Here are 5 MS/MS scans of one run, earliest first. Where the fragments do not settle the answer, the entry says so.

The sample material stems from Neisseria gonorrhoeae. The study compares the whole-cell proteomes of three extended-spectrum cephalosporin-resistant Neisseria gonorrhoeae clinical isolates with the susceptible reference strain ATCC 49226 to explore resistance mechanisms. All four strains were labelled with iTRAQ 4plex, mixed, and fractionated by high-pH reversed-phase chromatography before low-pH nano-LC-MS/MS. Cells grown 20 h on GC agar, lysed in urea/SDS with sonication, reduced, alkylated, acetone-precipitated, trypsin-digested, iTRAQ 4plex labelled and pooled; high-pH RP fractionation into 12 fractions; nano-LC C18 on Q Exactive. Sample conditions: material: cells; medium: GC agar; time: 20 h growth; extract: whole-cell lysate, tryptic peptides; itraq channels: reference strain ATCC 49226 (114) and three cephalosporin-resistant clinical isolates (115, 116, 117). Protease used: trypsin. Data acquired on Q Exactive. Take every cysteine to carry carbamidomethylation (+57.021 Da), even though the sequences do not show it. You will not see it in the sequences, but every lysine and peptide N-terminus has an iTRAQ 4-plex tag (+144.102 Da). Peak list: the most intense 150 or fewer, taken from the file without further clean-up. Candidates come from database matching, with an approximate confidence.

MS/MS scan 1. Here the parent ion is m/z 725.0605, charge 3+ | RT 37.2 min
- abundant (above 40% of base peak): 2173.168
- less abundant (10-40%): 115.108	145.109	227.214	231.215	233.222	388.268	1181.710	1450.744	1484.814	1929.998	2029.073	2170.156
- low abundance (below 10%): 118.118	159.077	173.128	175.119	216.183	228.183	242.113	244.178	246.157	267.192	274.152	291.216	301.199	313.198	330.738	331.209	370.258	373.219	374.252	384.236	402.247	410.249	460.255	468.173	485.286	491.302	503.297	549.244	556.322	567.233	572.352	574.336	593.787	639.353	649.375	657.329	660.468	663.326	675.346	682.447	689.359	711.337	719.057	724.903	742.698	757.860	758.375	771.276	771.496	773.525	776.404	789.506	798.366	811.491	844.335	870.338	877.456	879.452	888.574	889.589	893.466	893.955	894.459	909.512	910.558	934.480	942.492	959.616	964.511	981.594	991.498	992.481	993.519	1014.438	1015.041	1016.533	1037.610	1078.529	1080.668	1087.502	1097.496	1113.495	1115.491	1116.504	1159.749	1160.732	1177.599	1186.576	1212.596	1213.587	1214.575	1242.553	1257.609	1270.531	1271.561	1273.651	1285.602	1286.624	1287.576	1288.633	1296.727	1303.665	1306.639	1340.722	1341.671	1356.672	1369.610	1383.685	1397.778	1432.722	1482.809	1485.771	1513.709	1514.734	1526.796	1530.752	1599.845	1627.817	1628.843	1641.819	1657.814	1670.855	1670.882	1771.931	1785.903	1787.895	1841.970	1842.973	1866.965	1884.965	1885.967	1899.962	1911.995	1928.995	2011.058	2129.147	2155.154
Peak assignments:
m/z 291.216: y1+ +K
m/z 388.268: y2+ +P
m/z 660.468: y3+ +K
m/z 330.738: y3++
m/z 789.506: y4+ +E
m/z 888.574: y5+ +V
m/z 959.616: y6+ +A
m/z 1159.749: y8+ +TV
m/z 1296.727: y9+ +D[+21.9819]
m/z 1397.778: y10+ +T
m/z 1484.814: y11+ +S
m/z 1599.845: y12+ +D
m/z 1670.882: y13+ +A
m/z 1771.931: y14+ +T
m/z 1842.973: y15+ +A
m/z 1929.998: y16+ +S
m/z 244.178: b1+ +V
m/z 331.209: b2+ +S
m/z 402.247: b3+ +A
m/z 503.297: b4+ +T
m/z 574.336: b5+ +A
m/z 689.359: b6+ +D
m/z 776.404: b7+ +S
m/z 877.456: b8+ +T
m/z 1014.438: b9+ +D[+21.9819]
m/z 1115.491: b10+ +T
m/z 1214.575: b11+ +V
m/z 1285.602: b12+ +A
m/z 1513.709: b14+ +VE
m/z 1785.903: b15+ +K
m/z 893.466: b15++
m/z 370.258: y2-H2O+
m/z 771.496: y4-H2O+
m/z 1911.995: y16-H2O+
m/z 313.198: b2-H2O+
m/z 384.236: b3-H2O+
m/z 485.286: b4-H2O+
m/z 556.322: b5-H2O+
m/z 758.375: b7-H2O+
m/z 1097.496: b10-H2O+
m/z 216.183: a1+
m/z 374.252: a3+
m/z 1087.502: a10+
m/z 1186.576: a11+
m/z 1257.609: a12+
m/z 719.057: parent-H2O+++
m/z 2173.168: parent+
m/z 572.352: int. AVEK
m/z 145.109: cleaved tag
m/z 115.108: tag reporter
m/z 1116.504: b10+ isotope
Call: VSATADSTDTVAVEKPK with a sodium ion in place of a proton (+21.982 Da) (unlocalised)
Confidence in the match: 90%

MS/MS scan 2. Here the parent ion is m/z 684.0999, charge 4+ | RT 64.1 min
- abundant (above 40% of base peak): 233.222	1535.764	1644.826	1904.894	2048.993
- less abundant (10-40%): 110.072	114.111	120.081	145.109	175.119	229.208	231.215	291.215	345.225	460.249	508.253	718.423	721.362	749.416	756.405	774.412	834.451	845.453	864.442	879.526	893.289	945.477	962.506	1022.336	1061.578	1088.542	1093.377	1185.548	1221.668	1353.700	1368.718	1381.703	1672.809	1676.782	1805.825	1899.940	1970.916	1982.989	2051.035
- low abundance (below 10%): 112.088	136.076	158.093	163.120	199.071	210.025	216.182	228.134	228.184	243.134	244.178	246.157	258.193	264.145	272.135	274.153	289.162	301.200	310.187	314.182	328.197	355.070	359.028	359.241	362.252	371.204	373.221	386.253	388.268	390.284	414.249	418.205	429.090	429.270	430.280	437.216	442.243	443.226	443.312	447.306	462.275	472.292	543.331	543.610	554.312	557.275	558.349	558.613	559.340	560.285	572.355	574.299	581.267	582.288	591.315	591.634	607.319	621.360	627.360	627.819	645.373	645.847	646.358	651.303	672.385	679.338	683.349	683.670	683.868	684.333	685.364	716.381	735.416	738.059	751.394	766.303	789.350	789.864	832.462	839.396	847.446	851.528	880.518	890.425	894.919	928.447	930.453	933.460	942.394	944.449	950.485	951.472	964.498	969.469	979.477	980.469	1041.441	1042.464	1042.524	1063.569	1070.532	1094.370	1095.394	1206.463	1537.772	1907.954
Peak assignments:
m/z 175.119: y1+ +R
m/z 345.225: y3+ +GL
m/z 460.249: y4+ +N[+0.9840]
m/z 574.299: y5+ +N
m/z 721.362: y6+ +F
m/z 834.451: y7+ +I
m/z 962.506: y8+ +Q
m/z 1061.578: y9+ +V
m/z 274.153: b1+ +E
m/z 437.216: b2+ +Y
m/z 508.253: b3+ +A
m/z 607.319: b4+ +V
m/z 879.526: b5+ +K
m/z 554.312: b7++ +PM
m/z 1221.668: b8+ +N
m/z 1381.703: b9+ +C
m/z 1535.764: b11+ +PG
m/z 1672.809: b12+ +H
m/z 1899.940: b14+ +VQ
m/z 950.485: b14++
m/z 158.093: y1-NH3+
m/z 328.197: y3-NH3+
m/z 442.243: y4-H2O+
m/z 443.226: y4-NH3+
m/z 557.275: y5-NH3+
m/z 945.477: y8-NH3+
m/z 591.315: y10-NH3++
m/z 246.157: a1+
m/z 851.528: a5+
m/z 1353.700: a9+
m/z 1644.826: a12+
m/z 443.312: int. AVK
m/z 110.072: imm(H)
m/z 112.088: imm(R-NH3)
m/z 120.081: imm(F)
m/z 136.076: imm(Y)
m/z 145.109: cleaved tag
m/z 114.111: tag reporter
Call: EYAVKPMNCPGHVQIFNN[+0.9840]GLR
Confidence in the match: 99%
Calculated monoisotopic mass: 2732.3770 Da | Backbone bonds with an ion: 17 of 20 | Protein's organism: Neisseria gonorrhoeae | Order not fixed by the main ion series: P6-M7, P10-G11, G19-L20

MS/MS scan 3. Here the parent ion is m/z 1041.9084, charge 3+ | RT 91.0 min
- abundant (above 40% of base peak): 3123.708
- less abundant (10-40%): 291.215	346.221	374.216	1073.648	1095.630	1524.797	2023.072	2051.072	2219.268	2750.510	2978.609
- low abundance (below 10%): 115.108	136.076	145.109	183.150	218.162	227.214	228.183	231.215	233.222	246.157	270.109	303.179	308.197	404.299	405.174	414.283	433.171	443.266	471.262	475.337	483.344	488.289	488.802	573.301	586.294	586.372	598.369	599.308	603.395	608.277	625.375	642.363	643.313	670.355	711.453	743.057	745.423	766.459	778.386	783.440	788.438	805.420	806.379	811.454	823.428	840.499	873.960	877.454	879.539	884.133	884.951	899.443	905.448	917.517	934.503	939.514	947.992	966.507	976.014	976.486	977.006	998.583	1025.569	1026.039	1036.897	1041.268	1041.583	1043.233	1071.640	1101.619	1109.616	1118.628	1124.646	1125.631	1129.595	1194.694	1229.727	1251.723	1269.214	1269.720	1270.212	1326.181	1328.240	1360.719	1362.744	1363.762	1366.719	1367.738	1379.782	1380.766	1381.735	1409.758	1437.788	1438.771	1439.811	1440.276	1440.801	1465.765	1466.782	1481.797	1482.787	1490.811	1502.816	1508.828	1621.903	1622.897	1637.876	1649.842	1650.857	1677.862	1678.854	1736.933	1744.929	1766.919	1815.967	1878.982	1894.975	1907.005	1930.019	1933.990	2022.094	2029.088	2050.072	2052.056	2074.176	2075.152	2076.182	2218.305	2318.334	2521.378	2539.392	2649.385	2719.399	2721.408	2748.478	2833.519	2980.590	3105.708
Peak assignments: none
Call: unidentified

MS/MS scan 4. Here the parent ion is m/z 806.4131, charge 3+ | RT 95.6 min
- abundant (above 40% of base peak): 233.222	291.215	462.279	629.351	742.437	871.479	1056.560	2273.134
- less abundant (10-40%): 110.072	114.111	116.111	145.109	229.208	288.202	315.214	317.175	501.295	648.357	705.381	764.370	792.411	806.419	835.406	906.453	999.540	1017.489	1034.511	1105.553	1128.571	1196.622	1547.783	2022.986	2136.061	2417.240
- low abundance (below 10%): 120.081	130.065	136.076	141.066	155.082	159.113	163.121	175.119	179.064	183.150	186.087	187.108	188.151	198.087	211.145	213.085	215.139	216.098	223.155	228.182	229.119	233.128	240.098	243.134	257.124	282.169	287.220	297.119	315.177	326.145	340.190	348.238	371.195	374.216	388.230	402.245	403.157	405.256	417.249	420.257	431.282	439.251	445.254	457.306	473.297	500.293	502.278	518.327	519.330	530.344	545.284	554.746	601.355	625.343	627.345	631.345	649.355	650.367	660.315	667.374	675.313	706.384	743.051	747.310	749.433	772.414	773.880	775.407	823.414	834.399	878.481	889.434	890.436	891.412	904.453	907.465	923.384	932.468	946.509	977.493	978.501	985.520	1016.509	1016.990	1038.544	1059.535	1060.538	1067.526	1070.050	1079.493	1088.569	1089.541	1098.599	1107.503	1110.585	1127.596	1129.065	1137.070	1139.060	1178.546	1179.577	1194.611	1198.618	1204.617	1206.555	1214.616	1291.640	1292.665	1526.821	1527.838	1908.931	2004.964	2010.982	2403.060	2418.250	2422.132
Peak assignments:
m/z 175.119: y1+ +R
m/z 288.202: y2+ +L
m/z 417.249: y3+ +E
m/z 625.343: y5+ +AH
m/z 772.414: y6+ +F
m/z 871.479: y7+ +V
m/z 985.520: y8+ +N
m/z 1098.599: y9+ +L
m/z 1526.821: y13+
m/z 904.453: y16++ +GSD[+21.9819]
m/z 1908.931: y17+ +T
m/z 2022.986: y18+ +N
m/z 2136.061: y19+ +I
m/z 282.169: b1+ +H
m/z 667.374: b5+
m/z 891.412: b7+ +SD[+21.9819]
m/z 1206.555: b10+ +SEV
m/z 660.315: b11++ +L
m/z 773.880: b13++ +LN
m/z 823.414: b14++ +V
m/z 932.468: b16++ +FA
m/z 2004.964: y18-H2O+
m/z 1059.535: y19-H2O++
m/z 1178.546: a10+
m/z 806.419: parent+++
m/z 2417.240: parent+
m/z 110.072: imm(H)
m/z 120.081: imm(F)
m/z 145.109: cleaved tag
m/z 114.111: tag reporter
m/z 116.111: tag reporter
m/z 1527.838: y13+ isotope
m/z 2418.250: parent+ isotope
Call: HINTGSDSEVLLNVFAHELR with a sodium ion in place of a proton (+21.982 Da); the site is not settled
Confidence in the match: 90%

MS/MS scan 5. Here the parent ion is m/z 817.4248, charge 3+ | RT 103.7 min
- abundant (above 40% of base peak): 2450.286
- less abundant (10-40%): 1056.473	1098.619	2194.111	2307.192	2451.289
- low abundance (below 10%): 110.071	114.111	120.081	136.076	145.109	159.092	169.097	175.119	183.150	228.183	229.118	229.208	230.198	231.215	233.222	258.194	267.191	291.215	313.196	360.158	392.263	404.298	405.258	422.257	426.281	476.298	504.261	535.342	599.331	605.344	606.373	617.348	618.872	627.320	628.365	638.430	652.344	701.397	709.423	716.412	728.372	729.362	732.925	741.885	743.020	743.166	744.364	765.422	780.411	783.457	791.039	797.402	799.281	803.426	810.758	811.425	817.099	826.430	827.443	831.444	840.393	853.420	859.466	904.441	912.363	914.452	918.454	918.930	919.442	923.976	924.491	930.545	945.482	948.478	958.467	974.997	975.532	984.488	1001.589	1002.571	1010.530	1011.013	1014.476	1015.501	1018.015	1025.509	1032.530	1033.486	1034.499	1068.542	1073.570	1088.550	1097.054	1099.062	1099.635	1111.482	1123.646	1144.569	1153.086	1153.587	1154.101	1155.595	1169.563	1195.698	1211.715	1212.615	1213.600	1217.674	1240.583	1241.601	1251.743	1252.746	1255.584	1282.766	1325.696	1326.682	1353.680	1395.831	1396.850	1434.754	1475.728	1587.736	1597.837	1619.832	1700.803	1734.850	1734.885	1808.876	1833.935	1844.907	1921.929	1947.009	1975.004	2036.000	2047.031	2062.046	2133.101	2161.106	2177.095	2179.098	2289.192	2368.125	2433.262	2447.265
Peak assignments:
m/z 291.215: y1+ +K
m/z 422.257: y2+ +M
m/z 535.342: y3+ +L
m/z 606.373: y4+ +A
m/z 945.482: y7+ +TTD[+21.9819]
m/z 1217.674: y8+ +K
m/z 1619.832: y11+ +WTD
m/z 1734.850: y12+ +D
m/z 1833.935: y13+ +V
m/z 1947.009: y14+ +I
m/z 2062.046: y15+ +D
m/z 1097.054: y16++ +M
m/z 258.194: b1+ +L
m/z 504.261: b3+ +MD
m/z 617.348: b4+ +I
m/z 716.412: b5+ +V
m/z 831.444: b6+ +D
m/z 1844.907: b13+
m/z 958.467: b14++ +A
m/z 826.430: y6-H2O+
m/z 1088.550: y16-NH3++
m/z 599.331: b4-H2O+
m/z 914.452: b13-NH3++
m/z 230.198: a1+
m/z 811.425: parent-H2O+++
m/z 159.092: imm(W)
m/z 145.109: cleaved tag
m/z 114.111: tag reporter
Call: LMDIVDWTDKTTDALMK with a sodium ion in place of a proton (+21.982 Da) (unlocalised)
Confidence in the match: 40%